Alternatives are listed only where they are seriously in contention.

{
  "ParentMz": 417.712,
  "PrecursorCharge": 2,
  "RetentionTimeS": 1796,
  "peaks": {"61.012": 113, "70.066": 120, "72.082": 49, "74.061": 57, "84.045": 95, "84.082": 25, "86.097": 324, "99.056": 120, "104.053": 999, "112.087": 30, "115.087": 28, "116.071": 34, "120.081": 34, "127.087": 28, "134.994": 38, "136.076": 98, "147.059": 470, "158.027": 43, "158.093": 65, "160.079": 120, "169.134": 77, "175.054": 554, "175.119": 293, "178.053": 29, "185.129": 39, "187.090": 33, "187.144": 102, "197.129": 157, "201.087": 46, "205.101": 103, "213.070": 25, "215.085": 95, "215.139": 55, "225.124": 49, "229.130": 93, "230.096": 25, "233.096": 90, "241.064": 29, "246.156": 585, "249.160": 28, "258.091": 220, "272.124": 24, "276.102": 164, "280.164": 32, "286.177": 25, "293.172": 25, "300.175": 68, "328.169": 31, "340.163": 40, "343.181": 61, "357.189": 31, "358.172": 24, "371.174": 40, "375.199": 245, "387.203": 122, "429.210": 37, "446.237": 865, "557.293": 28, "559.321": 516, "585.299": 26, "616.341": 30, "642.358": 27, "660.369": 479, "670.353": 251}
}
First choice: GSMLAEAR
Assignment confidence: 0.65
Competing matches: GSMLEAAR (confidence 0.10); other (confidence 0.25)
Measured neutral mass: 833.409 Da
Peak identities (first sequence):
y1+	175.119
y2+	246.156
y3+	375.199
y4+	446.237
y5+	559.321
y5++	280.164
b3+	276.102
y1-NH3+	158.093
y2-NH3+	229.130
y3-H2O+	357.189
y3-NH3+	358.172
y4-NH3+	429.210
b3-H2O+	258.091
b4-H2O+	371.174
int. LA	185.129
int. AE	201.087
int. AEA	272.124
imm E-H2O	84.045
imm L/I	86.097
imm M	104.053
imm R-NH3	112.087

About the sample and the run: Sample origin: Candidatus Nitrospira inopinata. Proteins were cut into peptides with trypsin. Fragment spectra were generated by HCD and measured on Q Exactive HF.